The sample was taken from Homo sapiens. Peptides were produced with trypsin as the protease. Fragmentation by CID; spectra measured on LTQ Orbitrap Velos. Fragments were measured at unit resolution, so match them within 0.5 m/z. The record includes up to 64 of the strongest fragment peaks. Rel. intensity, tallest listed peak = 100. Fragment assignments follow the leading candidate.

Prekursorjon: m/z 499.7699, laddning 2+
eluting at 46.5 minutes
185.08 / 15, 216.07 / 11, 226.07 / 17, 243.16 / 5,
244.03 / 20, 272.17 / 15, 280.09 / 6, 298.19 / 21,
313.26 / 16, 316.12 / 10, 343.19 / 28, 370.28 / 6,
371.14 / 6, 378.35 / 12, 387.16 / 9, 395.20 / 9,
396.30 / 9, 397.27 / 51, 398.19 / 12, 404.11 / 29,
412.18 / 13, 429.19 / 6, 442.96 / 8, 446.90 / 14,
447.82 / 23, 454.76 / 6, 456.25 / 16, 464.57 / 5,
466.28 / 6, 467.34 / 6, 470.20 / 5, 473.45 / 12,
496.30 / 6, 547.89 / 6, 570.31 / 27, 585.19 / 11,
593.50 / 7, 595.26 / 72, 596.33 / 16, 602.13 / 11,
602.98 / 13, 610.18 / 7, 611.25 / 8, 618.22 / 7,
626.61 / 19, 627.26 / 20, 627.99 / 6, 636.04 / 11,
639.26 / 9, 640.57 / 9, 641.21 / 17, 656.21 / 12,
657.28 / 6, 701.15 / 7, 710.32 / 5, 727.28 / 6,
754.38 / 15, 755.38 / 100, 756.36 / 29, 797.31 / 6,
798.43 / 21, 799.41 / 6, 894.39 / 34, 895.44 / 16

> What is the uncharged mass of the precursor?
The m/z less the proton mass (1.00728), all multiplied by 2, is 997.525 Da.

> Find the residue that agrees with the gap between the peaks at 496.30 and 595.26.
Gap of 98.96 observed, consistent with residue mass 99.07 for valine (V).

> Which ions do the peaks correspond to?
ion	m/z
y1	185.08
y2	298.19
y3	397.27
y4	496.30
y5	595.26
y6	755.38
y6^2	378.35
b2	244.03
b3	404.11
b5	602.13
b6	701.15
y2-18	280.09
b2-18	226.07
b5-17	585.19
b7-17	797.31
a2	216.07
y3 isotope	398.19
y5 isotope	596.33
y6 isotope	756.36

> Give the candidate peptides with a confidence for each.
NEC[Carbamidomethyl]VVVIR[Label:13C(6)15N(4)] (firm, 99%)

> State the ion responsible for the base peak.
m/z 755.38 is due to y6, that is, the last 6 residues (CVVVIR), charge 1+.